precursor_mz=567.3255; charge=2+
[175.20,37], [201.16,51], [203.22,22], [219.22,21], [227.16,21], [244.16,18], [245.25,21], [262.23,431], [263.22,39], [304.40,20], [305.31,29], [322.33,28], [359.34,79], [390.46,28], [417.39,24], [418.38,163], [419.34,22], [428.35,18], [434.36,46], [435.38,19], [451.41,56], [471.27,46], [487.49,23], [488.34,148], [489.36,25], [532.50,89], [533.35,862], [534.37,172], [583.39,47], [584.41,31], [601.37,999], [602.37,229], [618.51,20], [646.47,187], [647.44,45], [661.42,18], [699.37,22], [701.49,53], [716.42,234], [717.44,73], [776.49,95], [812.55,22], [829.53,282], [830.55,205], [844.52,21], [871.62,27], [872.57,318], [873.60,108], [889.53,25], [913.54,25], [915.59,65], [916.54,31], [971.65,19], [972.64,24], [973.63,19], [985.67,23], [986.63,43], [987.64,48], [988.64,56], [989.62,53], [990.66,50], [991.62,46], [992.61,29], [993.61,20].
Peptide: (itraq8)-LDIPESR
Estimated confidence: 0.60
Close rivals: (itraq8)-LDLPESR (prob. 0.30)
Leucine and isoleucine cannot be told apart here.
Observed mass: 1132.636 Da
Fragment ions, taking the likeliest candidate: [(601.37, "y5"), (533.35, "b2"), (262.23, "y2"), (872.57, "b5"), (716.42, "y6"), (602.37, "y5 13C"), (646.47, "b3"), (534.37, "b2 13C"), (418.38, "b1"), (488.34, "y4"), (873.60, "b5 13C"), (717.44, "y6 13C"), (583.39, "y5-18"), (471.27, "y4-17"), (647.44, "b3 13C"), (175.20, "y1"), (390.46, "a1"), (489.36, "y4 13C"), (419.34, "b1 13C"), (699.37, "y6-17"), (844.52, "a5"), (618.51, "a3"), (244.16, "y2-18")]

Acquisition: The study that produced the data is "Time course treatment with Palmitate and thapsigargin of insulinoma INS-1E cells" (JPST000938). Organism: Rattus rattus. Experimental condition: material: INS-1E insulinoma cells; strain: INS-1E. Proteins were cut into peptides with trypsin. Instrument: LTQ Orbitrap Velos (fragmentation by CID). Low-resolution MS/MS; allow 0.5 m/z on fragment masses.